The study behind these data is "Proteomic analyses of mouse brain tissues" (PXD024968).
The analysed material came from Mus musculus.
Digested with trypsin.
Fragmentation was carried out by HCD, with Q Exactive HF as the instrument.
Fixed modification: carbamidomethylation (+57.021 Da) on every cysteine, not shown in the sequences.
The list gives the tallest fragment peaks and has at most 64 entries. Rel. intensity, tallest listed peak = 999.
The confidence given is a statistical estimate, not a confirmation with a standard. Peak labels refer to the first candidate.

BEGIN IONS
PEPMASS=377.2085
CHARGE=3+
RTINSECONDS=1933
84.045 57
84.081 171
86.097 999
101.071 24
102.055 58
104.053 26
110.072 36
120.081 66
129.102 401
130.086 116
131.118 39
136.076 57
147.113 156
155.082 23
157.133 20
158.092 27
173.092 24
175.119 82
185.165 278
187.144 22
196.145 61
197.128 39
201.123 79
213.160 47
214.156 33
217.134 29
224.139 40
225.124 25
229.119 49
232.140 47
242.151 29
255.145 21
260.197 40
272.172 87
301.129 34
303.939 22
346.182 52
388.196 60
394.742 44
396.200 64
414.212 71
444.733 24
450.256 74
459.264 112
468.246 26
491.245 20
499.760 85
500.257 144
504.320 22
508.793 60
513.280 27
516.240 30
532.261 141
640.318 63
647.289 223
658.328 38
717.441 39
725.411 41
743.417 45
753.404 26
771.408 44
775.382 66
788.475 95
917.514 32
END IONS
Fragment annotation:
175.119	y1 +R
232.140	y2 +G
346.182	y3 +N
532.261	y4 +W
647.289	y5 +D
775.382	y6 +K
388.196	y6(2+)
444.733	y7(2+) +L
242.151	b2 +IQ
158.092	y1-17
499.760	y8-18(2+)
500.257	y8-17(2+)
224.139	b2-18
225.124	b2-17
214.156	a2
301.129	internal WN
84.045	Imm-Q-17
84.081	Imm-K-17
86.097	Imm-L/I
101.071	Imm-Q
Likeliest peptide: IQLKDWNGR (high)
Elemental formula: C50H80N16O14
Theoretical neutral mass: 1128.6040 Da
Share of listed intensity explained: 46%
Bonds covered: 7 of 8
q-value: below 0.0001
Protein match: Fibrinogen gamma chain (Fgg, Q8VCM7)
Residues the ladder does not order: I1-Q2
Probable co-eluting peptide: LVEAGRPFIK (3+), giving y1 147.113, b2 213.160, y2 260.197, y4 504.320, y6 717.441, y7 788.475, y8 917.514